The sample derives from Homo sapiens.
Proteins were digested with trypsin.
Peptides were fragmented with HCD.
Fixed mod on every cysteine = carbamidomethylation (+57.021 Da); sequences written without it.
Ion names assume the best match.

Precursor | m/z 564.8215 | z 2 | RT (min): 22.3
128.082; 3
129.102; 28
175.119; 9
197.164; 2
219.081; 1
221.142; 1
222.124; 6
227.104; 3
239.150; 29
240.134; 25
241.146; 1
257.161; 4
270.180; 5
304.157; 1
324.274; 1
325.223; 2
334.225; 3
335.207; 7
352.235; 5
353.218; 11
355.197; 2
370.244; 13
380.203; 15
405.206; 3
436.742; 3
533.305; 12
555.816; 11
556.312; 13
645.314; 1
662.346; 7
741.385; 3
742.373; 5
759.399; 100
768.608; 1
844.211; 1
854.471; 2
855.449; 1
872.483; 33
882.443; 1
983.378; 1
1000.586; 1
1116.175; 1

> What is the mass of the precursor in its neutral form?
Computed: 1127.628 Da. Method: (m/z − 1.00728) × 2.

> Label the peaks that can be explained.
ion	m/z
y1	175.12
PE internal	227.10
b2-H2O	239.15
b2-NH3	240.13
b2	257.16
b3-H2O	352.24
b3-NH3	353.22
PEK internal	355.20
b3	370.24
y6++	380.20
y3	405.21
y7++	436.74
y4	533.31
precursor-H2O++	555.82
precursor-NH3++	556.31
y5-NH3	645.31
y5	662.35
y6-H2O	741.39
y6-NH3	742.37
y6	759.40
y7-H2O	854.47
y7-NH3	855.45
y7	872.48
y8	1000.59

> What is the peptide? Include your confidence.
QKLPEKTER, probability 0.99

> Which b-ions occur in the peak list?
b2 and b3.